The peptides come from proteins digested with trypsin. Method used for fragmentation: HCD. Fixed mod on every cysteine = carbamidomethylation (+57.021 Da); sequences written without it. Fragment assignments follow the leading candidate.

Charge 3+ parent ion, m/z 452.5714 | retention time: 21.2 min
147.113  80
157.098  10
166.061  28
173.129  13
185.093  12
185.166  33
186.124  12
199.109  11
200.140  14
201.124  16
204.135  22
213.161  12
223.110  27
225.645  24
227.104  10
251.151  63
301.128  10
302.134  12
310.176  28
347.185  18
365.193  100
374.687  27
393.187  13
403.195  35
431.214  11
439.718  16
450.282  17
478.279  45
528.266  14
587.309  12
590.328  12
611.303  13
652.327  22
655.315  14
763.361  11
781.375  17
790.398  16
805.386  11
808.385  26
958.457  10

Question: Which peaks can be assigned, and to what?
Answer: 147.113 (y1) | 310.176 (y2) | 652.327 (y5) | 781.375 (y6) | 439.718 (y7++) | 251.151 (b2) | 365.193 (b3) | 478.279 (b4) | 763.361 (y6-H2O) | 347.185 (b3-H2O) | 450.282 (a4) | 199.109 (internal-PE-CO) | 227.104 (internal-PE)

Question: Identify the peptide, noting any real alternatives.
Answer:
  IHNIPEDNLYK: 99%